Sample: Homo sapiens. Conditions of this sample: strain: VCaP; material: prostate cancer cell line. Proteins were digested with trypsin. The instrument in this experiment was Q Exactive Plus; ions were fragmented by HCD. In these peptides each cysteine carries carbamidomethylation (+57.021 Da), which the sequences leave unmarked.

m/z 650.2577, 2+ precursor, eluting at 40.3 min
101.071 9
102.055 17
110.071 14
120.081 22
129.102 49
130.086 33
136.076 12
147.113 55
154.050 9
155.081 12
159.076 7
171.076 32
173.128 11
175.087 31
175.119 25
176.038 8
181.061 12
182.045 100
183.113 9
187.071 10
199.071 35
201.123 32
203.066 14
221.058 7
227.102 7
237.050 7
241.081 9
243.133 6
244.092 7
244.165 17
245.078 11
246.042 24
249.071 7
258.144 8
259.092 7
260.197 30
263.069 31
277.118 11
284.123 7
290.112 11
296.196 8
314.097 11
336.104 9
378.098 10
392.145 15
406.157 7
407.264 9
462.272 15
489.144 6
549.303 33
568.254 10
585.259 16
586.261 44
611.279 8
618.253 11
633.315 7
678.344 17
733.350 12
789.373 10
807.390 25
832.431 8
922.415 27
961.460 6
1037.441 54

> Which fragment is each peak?
102.06 -> immonium E; 129.10 -> y1-H2O; 130.09 -> y1-NH3; 147.11 -> y1; 199.07 -> b2-CH4SO; 260.20 -> y2; 263.07 -> b2; 314.10 -> b3-CH4SO; 378.10 -> b3; 462.27 -> y3; 489.14 -> int DDEE; 549.30 -> y4; 618.25 -> parent-CH4SO²⁺; 678.34 -> y5; 789.37 -> y6-H2O; 807.39 -> y6; 922.42 -> y7; 1037.44 -> y8

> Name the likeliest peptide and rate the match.
DM[Oxidation]DDEESW[Oxidation]IK
Estimated probability: 90%

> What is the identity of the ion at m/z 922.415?
The ion y7 gives the peak at m/z 922.415; it corresponds to the last 7 residues (DEESWIK), charge 1+.

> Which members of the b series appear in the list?
b2 and b3.

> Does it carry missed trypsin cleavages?
No missed sites.

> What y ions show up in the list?
y1, y2, y3, y4, y5, y6, y7 and y8.